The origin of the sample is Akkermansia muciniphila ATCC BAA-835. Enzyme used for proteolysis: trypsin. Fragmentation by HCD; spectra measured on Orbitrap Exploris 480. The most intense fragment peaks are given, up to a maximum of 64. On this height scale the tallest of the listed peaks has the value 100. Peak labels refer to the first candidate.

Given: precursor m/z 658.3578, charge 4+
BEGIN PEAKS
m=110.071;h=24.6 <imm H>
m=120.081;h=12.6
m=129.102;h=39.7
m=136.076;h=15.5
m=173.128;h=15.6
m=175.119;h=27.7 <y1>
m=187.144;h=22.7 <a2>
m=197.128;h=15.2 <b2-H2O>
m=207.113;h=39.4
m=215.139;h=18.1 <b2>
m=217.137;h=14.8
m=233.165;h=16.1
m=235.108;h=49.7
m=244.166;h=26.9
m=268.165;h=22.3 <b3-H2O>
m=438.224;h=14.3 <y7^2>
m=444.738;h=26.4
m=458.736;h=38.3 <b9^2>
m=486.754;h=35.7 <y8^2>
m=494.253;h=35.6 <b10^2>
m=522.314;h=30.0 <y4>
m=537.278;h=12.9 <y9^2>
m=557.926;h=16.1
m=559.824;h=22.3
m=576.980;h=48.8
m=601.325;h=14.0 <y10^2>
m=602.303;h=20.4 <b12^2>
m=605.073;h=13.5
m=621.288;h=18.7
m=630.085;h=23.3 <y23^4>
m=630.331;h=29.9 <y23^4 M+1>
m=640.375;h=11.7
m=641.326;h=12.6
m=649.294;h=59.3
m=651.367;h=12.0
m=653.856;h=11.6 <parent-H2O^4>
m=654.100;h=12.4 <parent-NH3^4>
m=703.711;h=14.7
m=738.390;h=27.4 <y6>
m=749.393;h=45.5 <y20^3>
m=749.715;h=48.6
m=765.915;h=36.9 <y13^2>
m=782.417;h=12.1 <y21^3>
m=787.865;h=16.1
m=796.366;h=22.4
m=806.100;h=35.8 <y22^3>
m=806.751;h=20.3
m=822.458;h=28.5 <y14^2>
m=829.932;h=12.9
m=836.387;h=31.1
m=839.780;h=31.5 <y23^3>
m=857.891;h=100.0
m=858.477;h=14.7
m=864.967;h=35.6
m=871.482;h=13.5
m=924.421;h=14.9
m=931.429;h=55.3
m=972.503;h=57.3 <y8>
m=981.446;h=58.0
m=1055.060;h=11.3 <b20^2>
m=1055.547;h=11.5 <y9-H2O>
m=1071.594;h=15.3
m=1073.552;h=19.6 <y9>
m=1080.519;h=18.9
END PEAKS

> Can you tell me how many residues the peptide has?
A total of 24 residues.

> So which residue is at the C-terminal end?
Arginine, symbol R.

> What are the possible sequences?
ITAVHEAGHAICLLKTPHSEPLHR
Posterior probability: 99%